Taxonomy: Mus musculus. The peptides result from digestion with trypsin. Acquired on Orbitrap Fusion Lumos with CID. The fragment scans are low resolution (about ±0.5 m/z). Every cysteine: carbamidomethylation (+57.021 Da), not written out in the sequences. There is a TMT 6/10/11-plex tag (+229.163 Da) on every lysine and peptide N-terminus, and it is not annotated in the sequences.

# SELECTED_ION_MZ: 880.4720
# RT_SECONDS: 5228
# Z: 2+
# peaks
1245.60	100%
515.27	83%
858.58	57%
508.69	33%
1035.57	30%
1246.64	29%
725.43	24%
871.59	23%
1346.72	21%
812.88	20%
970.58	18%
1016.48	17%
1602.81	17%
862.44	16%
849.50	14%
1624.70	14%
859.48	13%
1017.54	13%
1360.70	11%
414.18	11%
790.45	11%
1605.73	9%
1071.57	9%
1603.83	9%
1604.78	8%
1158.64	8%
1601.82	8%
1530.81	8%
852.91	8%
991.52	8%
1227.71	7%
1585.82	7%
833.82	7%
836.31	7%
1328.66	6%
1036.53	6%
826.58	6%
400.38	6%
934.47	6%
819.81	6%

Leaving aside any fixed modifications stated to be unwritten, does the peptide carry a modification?
Nope.

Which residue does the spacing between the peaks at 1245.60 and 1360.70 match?
The gap comes to 115.10. The residue that fits is aspartate (D), residue mass 115.03.

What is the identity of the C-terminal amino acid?
R, arginine.

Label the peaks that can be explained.
  400.38 b2
  414.18 y4
  515.27 y5 or b3
  725.43 y7
  790.45 b6
  826.58 y8
  849.50 a7
  871.59 prec-H2O^2
  934.47 b8
  970.58 y10
  1035.57 b9
  1036.53 b9 isotope
  1071.57 y11
  1158.64 y12
  1245.60 y13
  1246.64 y13 isotope
  1328.66 b12-H2O
  1346.72 b12
  1360.70 y14
  1585.82 b15

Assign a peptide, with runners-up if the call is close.
GLDSSTSGTPLTPAAR [secure, 99%]

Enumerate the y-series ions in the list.
y4, y7, y8, y10, y11, y12, y13 and y14.